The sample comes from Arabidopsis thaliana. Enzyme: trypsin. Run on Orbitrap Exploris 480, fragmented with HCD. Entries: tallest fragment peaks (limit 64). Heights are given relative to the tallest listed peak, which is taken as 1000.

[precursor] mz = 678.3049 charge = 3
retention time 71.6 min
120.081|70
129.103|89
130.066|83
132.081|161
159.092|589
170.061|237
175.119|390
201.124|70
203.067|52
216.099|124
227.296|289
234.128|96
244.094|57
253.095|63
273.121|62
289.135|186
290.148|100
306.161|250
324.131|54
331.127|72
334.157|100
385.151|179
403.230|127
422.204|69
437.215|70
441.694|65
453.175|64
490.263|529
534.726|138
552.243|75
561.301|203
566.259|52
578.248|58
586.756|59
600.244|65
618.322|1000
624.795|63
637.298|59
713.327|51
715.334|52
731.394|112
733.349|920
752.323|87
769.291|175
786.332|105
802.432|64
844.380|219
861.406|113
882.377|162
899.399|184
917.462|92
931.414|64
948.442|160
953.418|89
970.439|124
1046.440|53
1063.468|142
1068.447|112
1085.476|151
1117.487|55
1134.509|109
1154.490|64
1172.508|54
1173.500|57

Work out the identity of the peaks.
175.119: y1, 290.148: y2, 403.230: y3, 490.263: y4, 561.301: y5, 618.322: y6, 733.349: y7, 861.406: y8, 948.442: y9, 1063.468: y10, 1134.509: y11, 334.157: b2, 786.332: b6, 899.399: b7, 970.439: b8, 1085.476: b9, 1172.508: b10, 586.756: b10²⁺, 273.121: y2-NH3, 715.334: y7-H2O, 844.380: y8-NH3, 422.204: y8-H2O²⁺, 931.414: y9-NH3, 1046.440: y10-NH3, 1117.487: y11-NH3, 1154.490: b10-H2O, 306.161: a2, 201.124: internal-SI, 203.067: internal-DS, 216.099: internal-SQ, 244.094: internal-QD, 253.095: internal-HD, 324.131: internal-AHD, 331.127: internal-DSQ, 437.215: internal-AHDL, 453.175: internal-EAHD, 120.081: F immonium, 159.092: W immonium

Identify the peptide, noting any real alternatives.
1) WFEAHDLADSQDGASIDR (confident, 99%)

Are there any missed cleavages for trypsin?
None present.

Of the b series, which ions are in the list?
b2, b6, b7, b8, b9 and b10.